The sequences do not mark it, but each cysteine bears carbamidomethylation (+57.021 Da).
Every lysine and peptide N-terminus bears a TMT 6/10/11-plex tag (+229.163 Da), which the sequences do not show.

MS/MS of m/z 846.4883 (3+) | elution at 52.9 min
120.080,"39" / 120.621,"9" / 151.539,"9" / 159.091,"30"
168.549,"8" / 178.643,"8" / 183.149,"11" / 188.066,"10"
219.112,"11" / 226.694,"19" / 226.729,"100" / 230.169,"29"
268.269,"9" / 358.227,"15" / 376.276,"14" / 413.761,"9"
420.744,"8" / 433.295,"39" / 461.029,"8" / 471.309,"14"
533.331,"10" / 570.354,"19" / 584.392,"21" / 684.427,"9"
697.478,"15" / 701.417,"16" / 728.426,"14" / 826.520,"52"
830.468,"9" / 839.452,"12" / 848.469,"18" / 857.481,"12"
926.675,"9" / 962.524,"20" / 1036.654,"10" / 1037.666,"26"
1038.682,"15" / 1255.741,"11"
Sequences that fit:
  QILIEPIFAQWIQSAHGK, 0.99
Molecular formula: C114[13C]8H191N27[15N]2O29; Calculated mass: 2536.4572 Da; Error: -5.5 ppm; Explained intensity: 48%; Backbone bonds with an ion: 10 of 17; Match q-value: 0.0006
Ion assignments: 120.080 [immonium F], 159.091 [immonium W], 219.112 [internal FA], 230.169 [tag ion], 358.227 [b1], 376.276 [y1], 433.295 [y2], 471.309 [b2], 570.354 [y3], 584.392 [b3], 697.478 [b4], 728.426 [y5], 826.520 [b5], 839.452 [y6-NH3], 1036.654 [b7]

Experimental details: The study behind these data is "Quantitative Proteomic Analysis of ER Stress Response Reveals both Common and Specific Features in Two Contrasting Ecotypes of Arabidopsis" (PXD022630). Organism of origin: Arabidopsis thaliana. Protein digestion was performed with trypsin. MS2 spectra: HCD, acquired on Q Exactive.